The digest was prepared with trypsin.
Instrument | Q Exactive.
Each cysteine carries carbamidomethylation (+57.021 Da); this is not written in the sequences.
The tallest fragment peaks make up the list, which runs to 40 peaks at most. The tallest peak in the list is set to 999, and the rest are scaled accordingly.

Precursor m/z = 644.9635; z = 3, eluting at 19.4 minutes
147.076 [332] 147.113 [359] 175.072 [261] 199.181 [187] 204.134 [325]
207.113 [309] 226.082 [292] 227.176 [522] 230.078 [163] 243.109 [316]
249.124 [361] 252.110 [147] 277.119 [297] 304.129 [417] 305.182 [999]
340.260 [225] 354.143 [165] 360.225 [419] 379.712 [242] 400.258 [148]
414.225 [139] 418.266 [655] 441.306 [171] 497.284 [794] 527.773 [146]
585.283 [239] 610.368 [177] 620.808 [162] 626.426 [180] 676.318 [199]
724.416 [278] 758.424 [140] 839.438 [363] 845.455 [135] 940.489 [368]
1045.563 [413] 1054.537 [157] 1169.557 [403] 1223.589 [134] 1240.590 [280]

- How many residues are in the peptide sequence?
  Residues: 17.

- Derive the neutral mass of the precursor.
  1931.869 Da, where the mass equals 3 times (m/z − 1.00728).

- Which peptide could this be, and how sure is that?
  SSFENQAN(+0.98)NTDNIHNVK
Assignment confidence: 0.95

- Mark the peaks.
  147.076 = a(2), 147.113 = y(1), 175.072 = b(2), 230.078 = int. N(+0.98)N, 243.109 = int. NQ, 249.124 = int. FE-CO, 252.110 = int. HN, 277.119 = int. FE, 304.129 = b(3)-H2O, 360.225 = y(3), 497.284 = y(4), 527.773 = y(9)(2+), 585.283 = y(10)(2+), 610.368 = y(5), 676.318 = y(12)-NH3(2+), 724.416 = y(6), 839.438 = y(7), 940.489 = y(8), 1054.537 = y(9), 1169.557 = y(10), 1240.590 = y(11)

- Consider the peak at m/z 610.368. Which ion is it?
  m/z 610.368 is identified as y(5), representing the last 5 residues (IHNVK), charge 1+.

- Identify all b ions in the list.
  b2.